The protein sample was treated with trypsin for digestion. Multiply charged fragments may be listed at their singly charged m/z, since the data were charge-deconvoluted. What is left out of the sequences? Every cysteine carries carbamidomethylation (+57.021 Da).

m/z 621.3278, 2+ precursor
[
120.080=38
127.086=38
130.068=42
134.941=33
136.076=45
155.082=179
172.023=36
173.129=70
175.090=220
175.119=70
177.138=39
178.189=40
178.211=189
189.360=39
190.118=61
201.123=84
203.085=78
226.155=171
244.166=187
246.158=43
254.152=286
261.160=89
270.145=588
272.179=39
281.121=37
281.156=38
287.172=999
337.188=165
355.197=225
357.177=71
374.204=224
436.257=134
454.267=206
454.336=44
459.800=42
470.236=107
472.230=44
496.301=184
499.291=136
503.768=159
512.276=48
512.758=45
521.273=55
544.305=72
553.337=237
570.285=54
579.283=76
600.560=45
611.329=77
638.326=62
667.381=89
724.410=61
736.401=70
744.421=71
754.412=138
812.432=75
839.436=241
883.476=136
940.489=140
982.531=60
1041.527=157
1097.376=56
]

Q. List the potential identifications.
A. LSTTDIDHALR - firm, 99%

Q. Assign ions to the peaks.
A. 839.44 = y7, 496.30 = y4, 1041.53 = y9, 940.49 = y8, 201.12 = b2, 611.33 = y5, 175.12 = y1, 173.13 = a2, 724.41 = y6, 521.27 = y9++, 512.76 = y9-NH3++

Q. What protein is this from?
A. Transcription initiation factor TFIID subunit 6 (LOC113492730, A0A7E5VCY3, Trichoplusia ni), residues 64 to 74.

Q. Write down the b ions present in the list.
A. b2.